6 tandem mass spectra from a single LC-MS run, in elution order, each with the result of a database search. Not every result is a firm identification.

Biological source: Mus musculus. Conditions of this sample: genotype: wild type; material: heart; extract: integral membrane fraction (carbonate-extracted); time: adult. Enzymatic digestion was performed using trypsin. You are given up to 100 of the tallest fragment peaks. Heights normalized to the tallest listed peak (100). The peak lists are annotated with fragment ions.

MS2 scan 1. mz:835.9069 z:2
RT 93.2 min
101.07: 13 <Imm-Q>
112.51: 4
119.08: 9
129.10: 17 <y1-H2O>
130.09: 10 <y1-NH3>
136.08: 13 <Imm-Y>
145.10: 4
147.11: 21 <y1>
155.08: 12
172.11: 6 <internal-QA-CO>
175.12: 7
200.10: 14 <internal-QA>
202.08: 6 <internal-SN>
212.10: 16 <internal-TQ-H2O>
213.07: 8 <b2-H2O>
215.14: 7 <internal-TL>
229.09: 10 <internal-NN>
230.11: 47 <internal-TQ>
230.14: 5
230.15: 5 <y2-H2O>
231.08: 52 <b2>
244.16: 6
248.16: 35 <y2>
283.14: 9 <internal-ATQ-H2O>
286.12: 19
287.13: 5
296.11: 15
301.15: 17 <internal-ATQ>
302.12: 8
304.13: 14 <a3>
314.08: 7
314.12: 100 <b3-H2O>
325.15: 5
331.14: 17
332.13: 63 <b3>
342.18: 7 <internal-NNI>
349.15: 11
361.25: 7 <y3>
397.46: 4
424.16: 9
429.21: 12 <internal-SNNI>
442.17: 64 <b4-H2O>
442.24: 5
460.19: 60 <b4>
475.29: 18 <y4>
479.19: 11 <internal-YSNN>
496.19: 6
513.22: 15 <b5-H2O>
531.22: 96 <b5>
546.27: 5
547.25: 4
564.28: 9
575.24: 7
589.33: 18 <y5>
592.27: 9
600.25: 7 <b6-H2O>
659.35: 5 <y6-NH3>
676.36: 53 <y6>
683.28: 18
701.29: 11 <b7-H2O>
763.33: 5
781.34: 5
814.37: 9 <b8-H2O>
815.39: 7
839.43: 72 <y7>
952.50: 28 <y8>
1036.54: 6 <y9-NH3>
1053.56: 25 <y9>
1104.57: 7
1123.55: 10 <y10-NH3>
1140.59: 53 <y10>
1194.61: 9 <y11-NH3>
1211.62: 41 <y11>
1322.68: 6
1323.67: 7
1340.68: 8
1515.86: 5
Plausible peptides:
- [+27.9949]-MATQASTLYSNNITK	85%
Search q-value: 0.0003
Protein match: NAD(P) transhydrogenase, mitochondrial (Nnt, Q61941)
Neutral mass: 1669.799 Da

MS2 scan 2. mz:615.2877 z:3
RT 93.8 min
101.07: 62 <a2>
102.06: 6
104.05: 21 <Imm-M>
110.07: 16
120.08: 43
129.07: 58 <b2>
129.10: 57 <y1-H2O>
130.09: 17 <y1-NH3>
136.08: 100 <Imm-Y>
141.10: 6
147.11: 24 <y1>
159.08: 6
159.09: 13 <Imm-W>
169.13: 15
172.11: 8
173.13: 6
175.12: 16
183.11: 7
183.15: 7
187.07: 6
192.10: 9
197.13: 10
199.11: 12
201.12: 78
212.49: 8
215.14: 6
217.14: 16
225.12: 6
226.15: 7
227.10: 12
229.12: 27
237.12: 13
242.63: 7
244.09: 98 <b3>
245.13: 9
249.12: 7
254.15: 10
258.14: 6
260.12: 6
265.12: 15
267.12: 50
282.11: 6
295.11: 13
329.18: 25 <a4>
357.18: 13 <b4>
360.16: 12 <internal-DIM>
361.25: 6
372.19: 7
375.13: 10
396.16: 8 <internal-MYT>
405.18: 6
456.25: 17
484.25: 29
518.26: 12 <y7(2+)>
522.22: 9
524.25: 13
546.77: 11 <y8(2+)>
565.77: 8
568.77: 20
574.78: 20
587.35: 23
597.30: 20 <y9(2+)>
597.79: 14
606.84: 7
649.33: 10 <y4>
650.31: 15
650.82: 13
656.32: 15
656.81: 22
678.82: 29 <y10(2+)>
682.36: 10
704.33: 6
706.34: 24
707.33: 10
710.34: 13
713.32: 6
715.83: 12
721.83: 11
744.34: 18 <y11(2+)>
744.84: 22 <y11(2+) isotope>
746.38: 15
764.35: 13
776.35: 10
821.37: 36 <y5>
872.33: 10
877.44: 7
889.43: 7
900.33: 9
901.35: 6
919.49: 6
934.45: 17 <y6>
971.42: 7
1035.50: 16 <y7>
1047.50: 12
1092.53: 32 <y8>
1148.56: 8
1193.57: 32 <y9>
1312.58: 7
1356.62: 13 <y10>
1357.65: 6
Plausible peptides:
- GADIMYTGTLD[+57.0215]C[+57.0215]WRK	55%
Neutral mass: 1842.841 Da

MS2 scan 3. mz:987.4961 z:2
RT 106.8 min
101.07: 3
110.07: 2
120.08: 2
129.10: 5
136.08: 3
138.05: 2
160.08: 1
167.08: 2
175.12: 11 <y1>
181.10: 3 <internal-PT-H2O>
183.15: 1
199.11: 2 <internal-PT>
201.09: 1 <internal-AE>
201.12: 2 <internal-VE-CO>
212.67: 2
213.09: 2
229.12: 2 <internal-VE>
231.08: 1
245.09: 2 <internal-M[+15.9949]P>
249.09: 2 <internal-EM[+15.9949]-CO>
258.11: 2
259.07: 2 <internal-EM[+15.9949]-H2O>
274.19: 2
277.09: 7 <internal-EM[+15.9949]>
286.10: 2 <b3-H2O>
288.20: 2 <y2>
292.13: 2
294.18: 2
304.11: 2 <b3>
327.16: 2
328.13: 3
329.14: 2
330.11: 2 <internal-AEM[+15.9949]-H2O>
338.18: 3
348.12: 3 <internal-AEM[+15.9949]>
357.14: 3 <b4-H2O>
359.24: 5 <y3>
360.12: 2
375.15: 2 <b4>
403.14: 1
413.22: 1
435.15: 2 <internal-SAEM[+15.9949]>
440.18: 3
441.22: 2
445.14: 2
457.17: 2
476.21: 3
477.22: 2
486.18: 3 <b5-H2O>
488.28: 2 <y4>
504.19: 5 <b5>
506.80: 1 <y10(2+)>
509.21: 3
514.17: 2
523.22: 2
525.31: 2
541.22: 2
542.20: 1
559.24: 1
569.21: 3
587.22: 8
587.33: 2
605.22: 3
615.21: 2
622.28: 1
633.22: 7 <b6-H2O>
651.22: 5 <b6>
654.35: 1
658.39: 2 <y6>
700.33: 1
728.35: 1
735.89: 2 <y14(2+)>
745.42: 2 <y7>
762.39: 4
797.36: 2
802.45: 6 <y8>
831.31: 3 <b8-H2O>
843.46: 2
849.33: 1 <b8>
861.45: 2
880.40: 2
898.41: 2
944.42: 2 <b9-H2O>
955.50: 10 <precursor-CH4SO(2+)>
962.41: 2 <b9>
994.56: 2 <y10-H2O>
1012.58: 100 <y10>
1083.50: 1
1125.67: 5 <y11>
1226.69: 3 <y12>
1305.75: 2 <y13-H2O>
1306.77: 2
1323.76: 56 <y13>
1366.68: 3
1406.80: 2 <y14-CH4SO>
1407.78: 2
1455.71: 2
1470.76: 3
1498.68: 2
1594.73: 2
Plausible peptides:
- [+27.9949]-TSSAEM[+15.9949]PTIPLGSAVEAIR	45%
- TS[+27.9949]SAEM[+15.9949]PTIPLGSAVEAIR	15%
- TSS[+27.9949]AEM[+15.9949]PTIPLGSAVEAIR	15%
- T[+27.9949]SSAEM[+15.9949]PTIPLGSAVEAIR	10%
Protein match: MICOS complex subunit Mic60 (Immt, Q8CAQ8)
Neutral mass: 1972.978 Da

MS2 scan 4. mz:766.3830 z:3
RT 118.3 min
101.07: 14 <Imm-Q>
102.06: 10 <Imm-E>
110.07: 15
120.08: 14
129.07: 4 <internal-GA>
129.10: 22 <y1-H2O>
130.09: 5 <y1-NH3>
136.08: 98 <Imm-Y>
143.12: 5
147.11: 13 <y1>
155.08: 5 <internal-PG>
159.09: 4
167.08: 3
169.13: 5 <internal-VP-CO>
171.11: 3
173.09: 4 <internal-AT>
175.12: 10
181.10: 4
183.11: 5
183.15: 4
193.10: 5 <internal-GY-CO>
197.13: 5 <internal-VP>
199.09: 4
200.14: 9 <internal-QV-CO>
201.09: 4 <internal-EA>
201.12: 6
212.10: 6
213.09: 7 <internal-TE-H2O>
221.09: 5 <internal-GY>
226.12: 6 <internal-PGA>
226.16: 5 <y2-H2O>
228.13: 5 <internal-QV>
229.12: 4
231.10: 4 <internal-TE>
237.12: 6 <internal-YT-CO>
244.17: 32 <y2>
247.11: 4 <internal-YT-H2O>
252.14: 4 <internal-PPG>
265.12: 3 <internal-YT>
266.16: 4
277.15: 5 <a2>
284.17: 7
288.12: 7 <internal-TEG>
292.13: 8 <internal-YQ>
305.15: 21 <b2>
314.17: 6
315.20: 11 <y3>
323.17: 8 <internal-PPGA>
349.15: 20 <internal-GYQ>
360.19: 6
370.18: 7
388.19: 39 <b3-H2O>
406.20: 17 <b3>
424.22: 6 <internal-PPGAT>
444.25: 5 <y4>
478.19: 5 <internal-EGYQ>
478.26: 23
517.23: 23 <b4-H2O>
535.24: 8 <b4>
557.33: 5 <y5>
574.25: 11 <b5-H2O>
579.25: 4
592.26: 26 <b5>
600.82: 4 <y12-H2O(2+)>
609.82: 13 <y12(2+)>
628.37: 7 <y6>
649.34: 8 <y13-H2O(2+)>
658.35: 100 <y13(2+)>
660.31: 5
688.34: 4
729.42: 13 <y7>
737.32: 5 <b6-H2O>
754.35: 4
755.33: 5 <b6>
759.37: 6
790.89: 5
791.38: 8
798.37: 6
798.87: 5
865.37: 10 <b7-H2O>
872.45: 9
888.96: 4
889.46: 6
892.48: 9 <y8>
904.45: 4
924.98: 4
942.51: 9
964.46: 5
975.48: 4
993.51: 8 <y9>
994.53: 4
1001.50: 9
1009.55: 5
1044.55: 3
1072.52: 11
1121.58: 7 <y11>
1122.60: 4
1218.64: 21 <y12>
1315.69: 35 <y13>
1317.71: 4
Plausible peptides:
- [+27.9949]-LYTEGYQVPPGATYTAIEAPK	85%
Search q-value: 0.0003
Protein match: NADH dehydrogenase [ubiquinone] iron-sulfur protein 2, mitochondrial (Ndufs2, Q91WD5)
Neutral mass: 2296.127 Da

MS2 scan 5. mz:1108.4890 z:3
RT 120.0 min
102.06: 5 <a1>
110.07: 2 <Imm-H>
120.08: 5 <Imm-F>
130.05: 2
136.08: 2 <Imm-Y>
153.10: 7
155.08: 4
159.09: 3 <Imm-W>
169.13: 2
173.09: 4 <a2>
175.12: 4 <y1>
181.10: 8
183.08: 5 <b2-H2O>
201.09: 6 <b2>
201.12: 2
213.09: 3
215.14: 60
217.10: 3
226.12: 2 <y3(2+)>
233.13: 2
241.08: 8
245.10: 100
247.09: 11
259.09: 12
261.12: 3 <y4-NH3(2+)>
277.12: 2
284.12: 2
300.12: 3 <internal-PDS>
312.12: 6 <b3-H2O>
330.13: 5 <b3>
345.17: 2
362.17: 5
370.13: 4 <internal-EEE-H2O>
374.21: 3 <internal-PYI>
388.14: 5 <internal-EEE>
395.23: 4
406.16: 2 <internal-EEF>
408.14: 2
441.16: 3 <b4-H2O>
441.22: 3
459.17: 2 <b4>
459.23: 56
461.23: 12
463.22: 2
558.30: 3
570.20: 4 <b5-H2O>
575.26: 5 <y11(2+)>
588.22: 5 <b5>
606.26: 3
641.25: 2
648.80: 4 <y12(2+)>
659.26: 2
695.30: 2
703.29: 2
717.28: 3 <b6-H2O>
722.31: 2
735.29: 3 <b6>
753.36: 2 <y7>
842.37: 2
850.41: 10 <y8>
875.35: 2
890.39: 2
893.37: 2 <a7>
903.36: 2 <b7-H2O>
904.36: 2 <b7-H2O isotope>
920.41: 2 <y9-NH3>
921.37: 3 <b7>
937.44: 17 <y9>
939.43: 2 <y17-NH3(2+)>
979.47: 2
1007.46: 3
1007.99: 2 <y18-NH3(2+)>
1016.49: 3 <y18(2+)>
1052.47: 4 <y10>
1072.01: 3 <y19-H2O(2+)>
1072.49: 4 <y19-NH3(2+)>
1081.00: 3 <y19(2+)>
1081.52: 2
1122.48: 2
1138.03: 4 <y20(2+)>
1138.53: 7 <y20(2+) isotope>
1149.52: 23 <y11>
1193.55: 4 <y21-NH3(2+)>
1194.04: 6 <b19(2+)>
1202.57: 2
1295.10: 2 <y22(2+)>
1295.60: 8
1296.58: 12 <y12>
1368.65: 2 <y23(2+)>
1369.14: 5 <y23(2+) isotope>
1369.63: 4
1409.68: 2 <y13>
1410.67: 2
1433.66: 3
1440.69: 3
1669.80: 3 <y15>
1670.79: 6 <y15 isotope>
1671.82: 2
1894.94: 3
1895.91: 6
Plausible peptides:
- EAEEEFWQNQ[+0.9840]HPQPYIFPDSPGGTSFER	45%
- EAEEEFWQNQHPQ[+0.9840]PYIFPDSPGGTSFER	30%
- EAEEEFWQN[+0.9840]QHPQPYIFPDSPGGTSFER	25%
Protein match: NADH dehydrogenase [ubiquinone] 1 beta subcomplex subunit 9 (Ndufb9, Q9CQJ8)
Neutral mass: 3322.445 Da

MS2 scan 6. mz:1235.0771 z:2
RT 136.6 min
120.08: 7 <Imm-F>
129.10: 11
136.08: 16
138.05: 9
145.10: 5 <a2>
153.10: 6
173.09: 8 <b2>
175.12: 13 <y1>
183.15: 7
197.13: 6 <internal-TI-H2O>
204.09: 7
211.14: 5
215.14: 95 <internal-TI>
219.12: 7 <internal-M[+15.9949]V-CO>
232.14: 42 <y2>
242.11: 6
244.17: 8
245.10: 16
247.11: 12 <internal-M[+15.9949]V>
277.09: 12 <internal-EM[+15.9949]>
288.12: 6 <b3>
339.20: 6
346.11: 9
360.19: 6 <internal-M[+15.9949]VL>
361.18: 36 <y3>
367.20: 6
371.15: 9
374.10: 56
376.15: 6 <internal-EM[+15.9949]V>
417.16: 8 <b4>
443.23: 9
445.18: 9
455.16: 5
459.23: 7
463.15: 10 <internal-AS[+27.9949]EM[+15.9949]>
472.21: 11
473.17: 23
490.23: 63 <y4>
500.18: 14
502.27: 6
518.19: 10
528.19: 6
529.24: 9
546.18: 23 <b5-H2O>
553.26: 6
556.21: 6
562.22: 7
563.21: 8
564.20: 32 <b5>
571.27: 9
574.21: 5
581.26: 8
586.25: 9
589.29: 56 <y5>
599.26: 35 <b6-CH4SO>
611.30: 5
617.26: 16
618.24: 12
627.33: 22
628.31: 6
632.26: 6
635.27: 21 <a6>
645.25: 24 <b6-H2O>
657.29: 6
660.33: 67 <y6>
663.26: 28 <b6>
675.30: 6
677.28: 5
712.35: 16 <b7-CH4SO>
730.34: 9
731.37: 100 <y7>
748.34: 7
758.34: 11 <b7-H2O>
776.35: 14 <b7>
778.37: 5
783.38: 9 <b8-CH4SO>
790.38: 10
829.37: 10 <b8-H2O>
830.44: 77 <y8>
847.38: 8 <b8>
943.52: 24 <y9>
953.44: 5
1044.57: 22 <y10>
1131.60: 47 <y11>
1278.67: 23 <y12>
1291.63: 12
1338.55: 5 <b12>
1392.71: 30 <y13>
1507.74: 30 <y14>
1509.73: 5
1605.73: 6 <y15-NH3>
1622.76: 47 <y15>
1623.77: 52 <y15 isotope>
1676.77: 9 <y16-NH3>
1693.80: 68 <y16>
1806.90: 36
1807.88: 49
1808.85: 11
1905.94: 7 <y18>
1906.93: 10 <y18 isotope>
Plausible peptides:
- TAS[+27.9949]EM[+15.9949]VLADDNFSTIVAAVEEGR	75%
- T[+27.9949]ASEM[+15.9949]VLADDNFSTIVAAVEEGR	10%
Neutral mass: 2468.140 Da